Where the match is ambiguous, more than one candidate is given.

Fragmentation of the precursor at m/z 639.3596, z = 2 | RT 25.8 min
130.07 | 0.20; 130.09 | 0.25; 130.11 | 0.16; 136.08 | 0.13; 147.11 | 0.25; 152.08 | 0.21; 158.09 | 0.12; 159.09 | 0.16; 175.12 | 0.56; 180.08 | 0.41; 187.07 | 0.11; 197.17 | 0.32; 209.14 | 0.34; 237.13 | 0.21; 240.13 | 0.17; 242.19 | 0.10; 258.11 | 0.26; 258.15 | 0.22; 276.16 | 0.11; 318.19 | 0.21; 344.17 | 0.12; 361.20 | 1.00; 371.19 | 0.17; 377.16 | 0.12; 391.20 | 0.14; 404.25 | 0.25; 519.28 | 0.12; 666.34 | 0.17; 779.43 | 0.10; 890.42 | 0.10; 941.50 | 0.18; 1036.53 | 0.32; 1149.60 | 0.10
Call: KIDAAIFDKEK
Posterior probability: 99%
PTMs: none
Precursor mass error: +1.5 ppm
Protein's organism: Equus caballus
Measured neutral mass: 1276.705 Da
Residues whose order the peaks leave open: D3-A5
Fragment annotation: 147.11 [y1], 276.16 [y2], 404.25 [y3], 519.28 [y4], 666.34 [y5], 779.43 [y6], 1036.53 [y9], 1149.60 [y10], 242.19 [b2], 130.09 [y1-NH3], 258.15 [y2-H2O], 258.11 [internal-DAA], 371.19 [internal-IDAA], 391.20 [internal-FDK]

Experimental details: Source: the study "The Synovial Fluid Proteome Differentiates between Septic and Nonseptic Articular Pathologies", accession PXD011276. Taxonomy: Equus caballus. Experimental condition: material: synovial fluid; health: osteochondrosis; extract: ProteoMiner low-abundance protein enrichment, on-bead tryptic digest. Peptides were produced with trypsin as the protease. The mass spectrometer used for acquisition was Q Exactive.